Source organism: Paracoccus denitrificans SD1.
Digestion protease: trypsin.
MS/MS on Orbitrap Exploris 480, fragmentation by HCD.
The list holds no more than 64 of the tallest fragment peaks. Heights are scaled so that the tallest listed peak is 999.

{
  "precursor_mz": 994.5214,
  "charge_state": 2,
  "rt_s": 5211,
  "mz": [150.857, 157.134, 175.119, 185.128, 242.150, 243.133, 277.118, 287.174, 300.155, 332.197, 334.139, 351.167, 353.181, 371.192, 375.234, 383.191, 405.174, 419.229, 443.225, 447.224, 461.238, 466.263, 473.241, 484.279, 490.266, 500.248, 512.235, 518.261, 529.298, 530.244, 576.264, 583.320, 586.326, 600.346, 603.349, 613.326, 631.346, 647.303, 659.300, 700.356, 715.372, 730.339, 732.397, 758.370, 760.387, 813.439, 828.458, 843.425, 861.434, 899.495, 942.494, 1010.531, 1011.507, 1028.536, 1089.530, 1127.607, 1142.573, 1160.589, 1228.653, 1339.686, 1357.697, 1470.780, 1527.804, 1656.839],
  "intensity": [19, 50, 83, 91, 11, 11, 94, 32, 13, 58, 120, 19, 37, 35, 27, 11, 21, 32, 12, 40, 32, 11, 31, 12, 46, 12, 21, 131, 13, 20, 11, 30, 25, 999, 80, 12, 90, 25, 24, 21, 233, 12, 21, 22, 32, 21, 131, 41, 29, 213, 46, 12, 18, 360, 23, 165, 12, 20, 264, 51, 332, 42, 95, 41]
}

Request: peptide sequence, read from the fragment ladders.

Taking the precursor at m/z 994.5214 with its charge of 2+, we get a neutral mass of 1987.028 Da.

The y ions, taken from the C-terminus, build up from water plus a proton (19.018):
y1 175.119: +156.101 = R
y3 375.234: +200.115 = a gap that may be L/I + S, or T + V (this step gives no order)
y5 600.346: +225.112 = a gap that may be P + Q (this step gives no order)
y6 715.372: +115.026 = D
y7 828.458: +113.086 = L/I
y8 899.495: +71.037 = A
y9 1028.536: +129.041 = E
y10 1127.607: +99.071 = V
y11 1228.653: +101.046 = T
y12 1357.697: +129.044 = E
y13 1470.780: +113.083 = L/I
y14 1527.804: +57.024 = G
y15 1656.839: +129.035 = E
What remains between the final y ion and the whole peptide (MH+)? 331.20 = a gap that this step does not resolve

b fragments, read from the N-terminus, starting with one proton (1.007):
b2 185.128: +184.121 = a gap that may be A + L/I (this step gives no order)
b3 332.197: +147.069 = F
b4 461.238: +129.041 = E
b5 518.261: +57.023 = G
b6 631.346: +113.085 = L/I
b7 760.387: +129.041 = E
b8 861.434: +101.047 = T
b? 1160.589: +299.155 = a gap that may be L/I + W (this step gives no order)

Putting the steps together: [184.121]FEGLETVEALD[225.112][200.115]R. This is not a full sequence. Read L as L or I.

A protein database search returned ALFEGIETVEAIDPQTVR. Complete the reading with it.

Gap 184.121 -> AL (184.121)
Gap 225.112 -> PQ (225.111)
Gap 200.115 -> TV (200.116)
The whole peptide comes to 1987.026 Da, against 1987.028 measured.

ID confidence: 0.99
Matched peaks: 157.134 is a2, 175.119 is y1, 185.128 is b2, 243.133 is internal-IE, 277.118 is internal-FE, 300.155 is internal-EGI, 332.197 is b3, 334.139 is internal-FEG, 375.234 is y3, 443.225 is b4-H2O, 447.224 is internal-LFEG, 461.238 is b4, 490.266 is a5, 500.248 is b5-H2O, 518.261 is b5, 583.320 is y5-NH3, 600.346 is y5, 603.349 is a6, 631.346 is b6, 715.372 is y6, 732.397 is a7, 760.387 is b7, 828.458 is y7, 843.425 is b8-H2O, 861.434 is b8, 899.495 is y8, 942.494 is b9-H2O, 1010.531 is y9-H2O, 1011.507 is y9-NH3, 1028.536 is y9, 1127.607 is y10, 1142.573 is b11-H2O, 1160.589 is b11, 1228.653 is y11, 1339.686 is y12-H2O, 1357.697 is y12, 1470.780 is y13, 1527.804 is y14, 1656.839 is y15